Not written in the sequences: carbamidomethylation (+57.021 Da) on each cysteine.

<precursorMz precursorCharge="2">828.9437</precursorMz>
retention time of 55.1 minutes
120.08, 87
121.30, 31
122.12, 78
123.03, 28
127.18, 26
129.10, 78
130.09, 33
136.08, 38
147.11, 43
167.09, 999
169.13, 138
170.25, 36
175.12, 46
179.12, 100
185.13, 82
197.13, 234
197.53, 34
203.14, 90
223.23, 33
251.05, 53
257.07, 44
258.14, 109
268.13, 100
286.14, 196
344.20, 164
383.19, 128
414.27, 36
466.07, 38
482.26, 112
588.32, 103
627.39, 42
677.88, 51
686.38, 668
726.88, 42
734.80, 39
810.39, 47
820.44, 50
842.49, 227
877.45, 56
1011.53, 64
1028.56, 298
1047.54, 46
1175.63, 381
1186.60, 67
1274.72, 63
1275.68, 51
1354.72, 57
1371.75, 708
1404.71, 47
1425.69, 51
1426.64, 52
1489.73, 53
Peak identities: 120.08: imm. F; 129.10: y1-H2O; 130.09: y1-NH3; 147.11: y1; 169.13: internal-PV-CO; 197.13: internal-PV; 258.14: a3; 268.13: b3-H2O; 286.14: b3; 344.20: internal-PVF; 383.19: b4; 482.26: b5; 588.32: y9^2+; 627.39: y5; 686.38: y11^2+; 820.44: precursor-NH3^2+; 842.49: y7; 1011.53: y8-NH3; 1028.56: y8; 1175.63: y9; 1186.60: b10; 1274.72: y10; 1354.72: y11-NH3; 1371.75: y11
Likeliest peptide: (fo)-GSIPVFWSQRPNLK
Probability correct: 85%
Also possible: other (prob. 15%)
Mods: formylation on the N-terminus; Calculated mass: 1655.8784 Da; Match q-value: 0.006

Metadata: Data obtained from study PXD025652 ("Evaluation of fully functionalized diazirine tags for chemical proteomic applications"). The origin of the sample is Homo sapiens. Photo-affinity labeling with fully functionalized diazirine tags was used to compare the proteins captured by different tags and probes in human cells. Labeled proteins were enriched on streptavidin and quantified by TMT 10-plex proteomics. Click to biotin-azide, streptavidin enrichment, on-bead trypsin digestion, TMT10 labeling, high-pH fractionation, nanoLC on Orbitrap Fusion Lumos with MS3 quantification. Digestion enzyme: trypsin. Spectra were acquired by HCD fragmentation; the instrument was Orbitrap Fusion Lumos.